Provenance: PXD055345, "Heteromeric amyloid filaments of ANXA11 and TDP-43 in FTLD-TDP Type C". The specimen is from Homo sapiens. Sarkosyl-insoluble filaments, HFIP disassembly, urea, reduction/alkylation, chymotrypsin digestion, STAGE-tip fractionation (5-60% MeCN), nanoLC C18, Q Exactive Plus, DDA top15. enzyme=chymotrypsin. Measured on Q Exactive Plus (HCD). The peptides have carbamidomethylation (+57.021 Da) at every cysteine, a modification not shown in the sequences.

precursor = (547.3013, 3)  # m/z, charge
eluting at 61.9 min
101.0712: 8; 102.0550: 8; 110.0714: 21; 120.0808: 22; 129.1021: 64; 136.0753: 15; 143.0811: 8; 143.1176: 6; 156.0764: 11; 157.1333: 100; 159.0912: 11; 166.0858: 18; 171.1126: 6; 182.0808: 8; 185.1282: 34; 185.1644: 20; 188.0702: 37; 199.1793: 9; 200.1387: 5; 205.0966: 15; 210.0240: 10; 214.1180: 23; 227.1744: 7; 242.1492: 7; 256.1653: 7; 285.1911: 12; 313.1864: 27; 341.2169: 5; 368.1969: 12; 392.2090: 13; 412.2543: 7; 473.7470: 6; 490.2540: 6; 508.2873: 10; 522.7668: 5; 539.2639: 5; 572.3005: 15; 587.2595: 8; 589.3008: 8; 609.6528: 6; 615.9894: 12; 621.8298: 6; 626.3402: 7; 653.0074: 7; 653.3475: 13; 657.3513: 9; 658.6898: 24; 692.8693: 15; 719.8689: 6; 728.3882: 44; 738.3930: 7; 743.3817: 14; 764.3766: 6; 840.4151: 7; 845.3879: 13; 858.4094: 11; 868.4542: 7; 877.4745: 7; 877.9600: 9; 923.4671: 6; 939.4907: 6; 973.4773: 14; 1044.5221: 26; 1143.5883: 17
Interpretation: AIAAAVVAKDRSPGQW, 0.99
Chemical formula: C73H118N22O21
Calculated mass: 1638.8842 Da
Error: -1.3 ppm
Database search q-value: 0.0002
Protein: 2-hydroxyacyl-CoA lyase 1 (HACL1, Q9UJ83)
Location: 433-448
Protein's organism: Homo sapiens
Residues the ladder does not order: A1-I2, D10-Q15
Annotated peaks: 157.1333 (a2); 728.3882 (y14^2); 185.1282 (b2); 313.1864 (int. AAAV); 1044.5221 (y9); 214.1180 (int. AAA); 1143.5883 (y10); 572.3005 (y10^2); 692.8693 (y13^2); 205.0966 (y1); 973.4773 (y8); 845.3879 (y7); 159.0912 (W immonium); 657.3513 (y12^2); 101.0712 (Q immonium); 242.1492 (int. AAV); 256.1653 (b3); 719.8689 (y14-NH3^2); 621.8298 (y11^2); 341.2169 (int. AAVV); 522.7668 (y9^2)